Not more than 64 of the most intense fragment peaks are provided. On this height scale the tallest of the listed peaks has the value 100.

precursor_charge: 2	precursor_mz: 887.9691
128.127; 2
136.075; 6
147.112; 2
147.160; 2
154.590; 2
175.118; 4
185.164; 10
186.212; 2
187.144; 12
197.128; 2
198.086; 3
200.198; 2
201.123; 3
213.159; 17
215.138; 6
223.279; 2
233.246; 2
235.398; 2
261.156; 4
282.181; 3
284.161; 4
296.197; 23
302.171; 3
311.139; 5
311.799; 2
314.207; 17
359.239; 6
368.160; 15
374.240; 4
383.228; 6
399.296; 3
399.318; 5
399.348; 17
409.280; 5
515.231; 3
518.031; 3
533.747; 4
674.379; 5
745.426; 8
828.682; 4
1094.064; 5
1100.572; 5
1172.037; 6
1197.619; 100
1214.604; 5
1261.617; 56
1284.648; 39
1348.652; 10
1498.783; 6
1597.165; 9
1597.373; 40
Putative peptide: VLTISPGSQM[Oxidation]ASVELAR (very strong)
PTMs: oxidation on M10
Calculated monoisotopic mass: 1773.9295 Da
Mass error: -3.3 ppm
Bonds covered: 8 of 16
Neutral mass: 1773.924 Da
Peaks accounted for: 175.12 (y1), 185.16 (a2), 213.16 (b2), 284.16 (TIS-H2O internal), 296.20 (b3-H2O), 302.17 (TIS internal), 314.21 (b3), 359.24 (y3), 409.28 (b4-H2O), 674.38 (y6), 745.43 (y7), 1100.57 (y11-CH4SO), 1197.62 (y12-CH4SO), 1261.62 (y12), 1284.65 (y13-CH4SO), 1348.65 (y13), 1498.78 (y15-CH4SO)

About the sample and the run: Sample species: Schistosoma mansoni. Sample details: material: esophageal fragment of adult worm; time: adult, 45 days after mouse infection. The protein sample was treated with trypsin for digestion. Source instrument: Q Exactive HF.